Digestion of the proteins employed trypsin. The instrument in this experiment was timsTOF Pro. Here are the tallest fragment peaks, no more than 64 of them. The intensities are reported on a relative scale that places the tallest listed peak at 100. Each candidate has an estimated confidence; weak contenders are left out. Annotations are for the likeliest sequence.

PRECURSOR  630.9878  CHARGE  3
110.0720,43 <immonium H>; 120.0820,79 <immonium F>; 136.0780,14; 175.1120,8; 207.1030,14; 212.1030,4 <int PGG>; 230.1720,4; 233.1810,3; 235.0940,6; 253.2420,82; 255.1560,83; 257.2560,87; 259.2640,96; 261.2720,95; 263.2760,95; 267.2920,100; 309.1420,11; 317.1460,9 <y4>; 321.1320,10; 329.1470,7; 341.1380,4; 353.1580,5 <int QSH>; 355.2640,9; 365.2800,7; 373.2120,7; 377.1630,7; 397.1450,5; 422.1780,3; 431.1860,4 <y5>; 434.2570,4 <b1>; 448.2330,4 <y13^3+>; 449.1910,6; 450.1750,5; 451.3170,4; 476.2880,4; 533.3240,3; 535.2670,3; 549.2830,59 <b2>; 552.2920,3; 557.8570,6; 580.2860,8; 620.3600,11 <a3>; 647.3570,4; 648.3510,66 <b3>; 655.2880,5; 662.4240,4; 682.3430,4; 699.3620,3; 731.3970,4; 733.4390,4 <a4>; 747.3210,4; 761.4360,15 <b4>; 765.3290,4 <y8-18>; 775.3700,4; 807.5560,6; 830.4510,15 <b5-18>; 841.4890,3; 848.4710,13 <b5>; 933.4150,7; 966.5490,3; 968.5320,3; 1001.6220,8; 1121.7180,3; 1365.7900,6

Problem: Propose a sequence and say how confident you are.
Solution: (tmtpro)-EDVLSFIQSHNPGGS
Probability: 99%
Not ruled out: none in contention